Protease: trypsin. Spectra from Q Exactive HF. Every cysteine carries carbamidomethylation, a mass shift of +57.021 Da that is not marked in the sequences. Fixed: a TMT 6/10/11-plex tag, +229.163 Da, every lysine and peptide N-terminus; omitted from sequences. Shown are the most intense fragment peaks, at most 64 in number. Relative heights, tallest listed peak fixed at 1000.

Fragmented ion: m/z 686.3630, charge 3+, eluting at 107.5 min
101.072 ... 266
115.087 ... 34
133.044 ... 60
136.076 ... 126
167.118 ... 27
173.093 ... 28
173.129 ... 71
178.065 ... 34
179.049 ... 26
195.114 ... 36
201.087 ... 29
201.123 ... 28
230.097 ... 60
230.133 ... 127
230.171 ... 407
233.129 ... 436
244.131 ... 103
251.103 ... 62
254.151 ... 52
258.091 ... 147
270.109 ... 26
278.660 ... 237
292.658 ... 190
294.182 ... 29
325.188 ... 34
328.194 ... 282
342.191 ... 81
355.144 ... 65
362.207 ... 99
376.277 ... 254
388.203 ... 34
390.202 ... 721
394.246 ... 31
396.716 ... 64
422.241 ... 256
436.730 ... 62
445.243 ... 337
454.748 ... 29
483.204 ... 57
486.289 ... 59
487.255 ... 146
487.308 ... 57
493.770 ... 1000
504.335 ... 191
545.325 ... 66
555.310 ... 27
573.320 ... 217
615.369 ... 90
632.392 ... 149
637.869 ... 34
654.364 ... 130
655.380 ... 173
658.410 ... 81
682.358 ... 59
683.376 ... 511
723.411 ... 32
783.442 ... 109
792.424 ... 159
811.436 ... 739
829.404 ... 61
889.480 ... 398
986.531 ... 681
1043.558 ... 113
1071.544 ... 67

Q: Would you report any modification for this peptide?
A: Negative.

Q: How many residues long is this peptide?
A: A total of 13 residues.

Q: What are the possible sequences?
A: CPPVQPYPPCQQK
Estimated probability: 99%

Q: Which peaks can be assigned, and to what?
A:
y1+ 376.277
y2+ 504.335
y3+ 632.392
y4+ 792.424
y4++ 396.716
y5+ 889.480
y5++ 445.243
y6+ 986.531
y6++ 493.770
b1+ 390.202
b2+ 487.255
b4+ 683.376
b5+ 811.436
b7+ 1071.544
y2-NH3+ 487.308
y3-NH3+ 615.369
y4-NH3++ 388.203
y5-NH3++ 436.730
a1+ 362.207
a4+ 655.380
a5+ 783.442
a7+ 1043.558
internal-PP-CO 167.118
internal-PP 195.114
internal-PC-CO 230.097
internal-PC 258.091
internal-PPV 294.182
internal-PVQ 325.188
internal-PPC 355.144
internal-PPVQ 422.241
internal-PPCQ 483.204
internal-PPVQPY 682.358
imm. Q 101.072
imm. C(cam) 133.044
imm. Y 136.076
cleaved tag 230.171

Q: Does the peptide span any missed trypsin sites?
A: The peptide contains none.

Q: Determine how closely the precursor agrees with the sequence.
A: Theory gives m/z 686.3619; the error is then +1.5 ppm.